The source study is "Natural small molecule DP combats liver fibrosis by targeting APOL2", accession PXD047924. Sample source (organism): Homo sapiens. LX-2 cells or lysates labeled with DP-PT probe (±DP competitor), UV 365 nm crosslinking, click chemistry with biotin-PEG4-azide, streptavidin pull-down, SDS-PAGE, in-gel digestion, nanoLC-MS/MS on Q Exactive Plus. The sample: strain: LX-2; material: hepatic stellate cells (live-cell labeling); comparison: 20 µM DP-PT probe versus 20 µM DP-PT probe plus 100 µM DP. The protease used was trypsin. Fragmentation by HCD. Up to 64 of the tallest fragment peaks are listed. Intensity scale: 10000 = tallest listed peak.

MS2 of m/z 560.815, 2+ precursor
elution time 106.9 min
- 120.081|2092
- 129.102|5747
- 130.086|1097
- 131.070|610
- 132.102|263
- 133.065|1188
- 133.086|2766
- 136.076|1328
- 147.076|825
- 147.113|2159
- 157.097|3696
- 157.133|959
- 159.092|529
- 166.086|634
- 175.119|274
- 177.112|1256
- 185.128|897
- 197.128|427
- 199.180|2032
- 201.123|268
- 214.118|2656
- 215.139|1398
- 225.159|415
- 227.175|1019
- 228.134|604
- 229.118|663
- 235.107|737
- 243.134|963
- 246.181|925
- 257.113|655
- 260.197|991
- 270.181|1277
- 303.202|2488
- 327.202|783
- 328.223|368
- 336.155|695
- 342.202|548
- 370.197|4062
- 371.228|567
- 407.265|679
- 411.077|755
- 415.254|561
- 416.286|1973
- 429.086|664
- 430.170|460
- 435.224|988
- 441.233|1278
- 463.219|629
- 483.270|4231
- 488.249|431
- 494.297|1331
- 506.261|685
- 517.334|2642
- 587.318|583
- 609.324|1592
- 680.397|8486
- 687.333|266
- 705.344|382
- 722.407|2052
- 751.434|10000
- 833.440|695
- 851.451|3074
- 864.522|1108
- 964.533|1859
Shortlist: {"(carb)-LLELDSFLK": "90%"}
Mods: carbamylation on the N-terminus | Calculated monoisotopic mass: 1119.6176 Da | Share of listed intensity explained: 30% | Backbone bonds with an ion: 8 of 8 | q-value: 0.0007 | Source protein: Proteasome activator complex subunit 3 (PSME3, P61289) | Protein positions: 38-46 | Species: Homo sapiens | Residues whose order the peaks leave open: none
Peak labels:
immonium F	120.081
a1	129.102
y1-17	130.086
y1	147.113
b1	157.097
y2	260.197
b2	270.181
a3	371.228
y3	407.265
int(LDSF)	463.219
y4	494.297
y5	609.324
y6	722.407
y7-18	833.440
y7	851.451
y8	964.533